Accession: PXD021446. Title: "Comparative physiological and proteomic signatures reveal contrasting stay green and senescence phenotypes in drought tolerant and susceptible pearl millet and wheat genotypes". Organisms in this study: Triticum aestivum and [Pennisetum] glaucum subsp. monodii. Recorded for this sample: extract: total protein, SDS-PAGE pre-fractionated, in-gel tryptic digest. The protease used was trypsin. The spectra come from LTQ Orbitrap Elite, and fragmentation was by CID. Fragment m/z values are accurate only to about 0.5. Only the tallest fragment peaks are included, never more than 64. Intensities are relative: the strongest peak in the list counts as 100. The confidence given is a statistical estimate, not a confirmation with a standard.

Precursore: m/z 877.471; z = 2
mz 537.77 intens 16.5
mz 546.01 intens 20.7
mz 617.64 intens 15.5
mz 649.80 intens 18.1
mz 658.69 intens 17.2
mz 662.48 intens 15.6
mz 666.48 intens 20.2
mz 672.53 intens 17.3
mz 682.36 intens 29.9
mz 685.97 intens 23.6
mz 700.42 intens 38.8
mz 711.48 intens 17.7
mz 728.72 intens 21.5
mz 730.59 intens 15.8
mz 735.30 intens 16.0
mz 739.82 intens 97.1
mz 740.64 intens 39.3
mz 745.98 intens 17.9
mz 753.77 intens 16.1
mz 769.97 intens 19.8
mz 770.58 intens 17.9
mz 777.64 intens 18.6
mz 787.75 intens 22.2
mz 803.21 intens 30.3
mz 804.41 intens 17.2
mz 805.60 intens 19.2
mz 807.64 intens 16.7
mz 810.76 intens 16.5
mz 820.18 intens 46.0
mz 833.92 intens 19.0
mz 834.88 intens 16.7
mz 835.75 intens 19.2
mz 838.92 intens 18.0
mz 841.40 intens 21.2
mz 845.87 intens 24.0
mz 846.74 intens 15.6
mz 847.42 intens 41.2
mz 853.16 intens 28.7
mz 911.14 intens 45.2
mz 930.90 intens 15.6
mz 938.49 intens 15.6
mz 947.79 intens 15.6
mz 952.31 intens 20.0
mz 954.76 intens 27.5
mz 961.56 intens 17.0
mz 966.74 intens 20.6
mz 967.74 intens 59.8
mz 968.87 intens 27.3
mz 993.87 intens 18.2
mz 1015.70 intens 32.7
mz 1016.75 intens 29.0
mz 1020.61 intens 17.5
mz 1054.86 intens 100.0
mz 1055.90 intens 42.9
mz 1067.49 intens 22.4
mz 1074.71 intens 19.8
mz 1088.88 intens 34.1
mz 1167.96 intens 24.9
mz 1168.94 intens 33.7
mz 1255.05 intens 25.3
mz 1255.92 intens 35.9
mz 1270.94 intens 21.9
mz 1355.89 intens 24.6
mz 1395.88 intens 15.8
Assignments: {"y7": 739.82, "y9 +DL": 967.74, "y10 +S": 1054.86, "y11 +L": 1167.96, "y12 +S": 1255.05, "y13 +T": 1355.89, "y16^2 +PGE": 820.18, "b7": 700.42, "b8 +S": 787.75, "b10 +DL": 1015.70, "b14": 1395.88, "y8-NH3": 835.75, "a7": 672.53, "y7 isotope": 740.64, "y9 isotope": 968.87, "y10 isotope": 1055.90}
Peptide: DPGETSLSDLPAVLALR 99%
Mods: none
Calculated monoisotopic mass: 1752.9258 Da
Matched intensity: 38%
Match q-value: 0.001
Order taken from the database: P2-E4, D9-L10, P11-L14, A15-R17